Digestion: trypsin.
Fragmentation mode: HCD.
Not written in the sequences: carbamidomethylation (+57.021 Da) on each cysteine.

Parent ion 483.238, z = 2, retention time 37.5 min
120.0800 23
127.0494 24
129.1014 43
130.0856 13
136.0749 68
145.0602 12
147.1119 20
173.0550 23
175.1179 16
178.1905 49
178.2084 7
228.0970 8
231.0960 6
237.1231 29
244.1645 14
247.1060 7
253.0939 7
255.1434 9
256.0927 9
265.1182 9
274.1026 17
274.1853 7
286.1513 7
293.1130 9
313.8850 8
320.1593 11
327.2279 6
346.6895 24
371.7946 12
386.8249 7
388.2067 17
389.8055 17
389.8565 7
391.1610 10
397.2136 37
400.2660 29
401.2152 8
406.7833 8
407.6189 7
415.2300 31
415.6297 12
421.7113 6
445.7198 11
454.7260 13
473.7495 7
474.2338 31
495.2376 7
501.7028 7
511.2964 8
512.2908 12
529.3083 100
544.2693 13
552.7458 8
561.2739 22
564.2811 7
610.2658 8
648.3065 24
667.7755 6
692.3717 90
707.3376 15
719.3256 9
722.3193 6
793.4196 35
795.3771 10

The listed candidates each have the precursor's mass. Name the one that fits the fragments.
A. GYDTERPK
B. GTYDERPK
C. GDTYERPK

Option: C; peptide: GDTYERPK. Matching the b and y ions to the spectrum gives 6 for A, 6 for B and 11 for C.

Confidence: very high
Fragment matches: 129.1014 y1-H2O, 130.0856 y1-NH3, 136.0749 imm Y, 145.0602 a2, 147.1119 y1, 173.0550 b2, 237.1231 TY-CO internal, 244.1645 y2, 247.1060 TY-H2O internal, 256.0927 b3-H2O, 265.1182 TY internal, 274.1026 b3, 286.1513 ER internal, 293.1130 YE internal, 346.6895 y5++, 388.2067 y6-H2O++, 397.2136 y6++, 400.2660 y3, 445.7198 y7-H2O++, 454.7260 y7++, 474.2338 precursor-H2O++, 511.2964 y4-H2O, 529.3083 y4, 692.3717 y5, 793.4196 y6